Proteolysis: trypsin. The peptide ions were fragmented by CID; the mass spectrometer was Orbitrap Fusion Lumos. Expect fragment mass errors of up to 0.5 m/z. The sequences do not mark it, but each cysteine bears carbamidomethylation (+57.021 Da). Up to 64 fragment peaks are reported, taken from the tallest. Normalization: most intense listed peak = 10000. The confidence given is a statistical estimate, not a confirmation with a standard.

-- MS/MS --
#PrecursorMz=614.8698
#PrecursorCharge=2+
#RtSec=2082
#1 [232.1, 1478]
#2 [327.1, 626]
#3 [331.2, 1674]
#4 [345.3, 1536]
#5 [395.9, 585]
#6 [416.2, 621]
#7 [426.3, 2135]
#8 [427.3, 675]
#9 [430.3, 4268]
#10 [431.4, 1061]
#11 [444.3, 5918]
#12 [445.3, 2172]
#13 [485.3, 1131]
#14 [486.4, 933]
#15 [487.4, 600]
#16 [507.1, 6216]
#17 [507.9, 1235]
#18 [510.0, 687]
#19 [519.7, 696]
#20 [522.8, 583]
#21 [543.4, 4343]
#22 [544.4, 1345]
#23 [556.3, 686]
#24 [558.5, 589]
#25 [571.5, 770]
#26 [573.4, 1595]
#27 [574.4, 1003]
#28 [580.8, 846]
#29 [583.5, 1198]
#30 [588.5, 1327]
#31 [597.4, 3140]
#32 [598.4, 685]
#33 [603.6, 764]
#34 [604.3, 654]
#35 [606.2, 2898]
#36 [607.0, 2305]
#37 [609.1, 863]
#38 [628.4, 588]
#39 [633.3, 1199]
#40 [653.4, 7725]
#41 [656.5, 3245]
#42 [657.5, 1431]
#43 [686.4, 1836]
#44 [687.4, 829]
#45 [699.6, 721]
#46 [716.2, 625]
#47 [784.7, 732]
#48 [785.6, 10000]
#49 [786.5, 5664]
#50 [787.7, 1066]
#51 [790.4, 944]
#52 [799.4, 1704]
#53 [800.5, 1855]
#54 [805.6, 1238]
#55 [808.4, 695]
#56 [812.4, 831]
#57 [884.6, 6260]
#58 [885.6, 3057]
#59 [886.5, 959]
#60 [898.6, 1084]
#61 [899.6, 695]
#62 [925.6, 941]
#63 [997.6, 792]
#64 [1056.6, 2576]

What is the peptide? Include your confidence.
SEKVELIVVGR
Conf.: high, 99%

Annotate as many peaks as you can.
232.1 -> y2 | 327.1 -> b3-H2O | 331.2 -> y3 | 345.3 -> b3 | 416.2 -> a4 | 426.3 -> b4-H2O | 430.3 -> y4 | 431.4 -> y4 M+1 | 444.3 -> b4 | 445.3 -> b4 M+1 | 507.1 -> y9^2 | 543.4 -> y5 | 544.4 -> y5 M+1 | 556.3 -> b5-NH3 | 571.5 -> y10^2 | 573.4 -> b5 | 656.5 -> y6 | 657.5 -> y6 M+1 | 686.4 -> b6 | 687.4 -> b6 M+1 | 785.6 -> y7 | 786.5 -> y7 M+1 | 799.4 -> b7 | 884.6 -> y8 | 885.6 -> y8 M+1 | 898.6 -> b8 | 899.6 -> b8 M+1 | 997.6 -> b9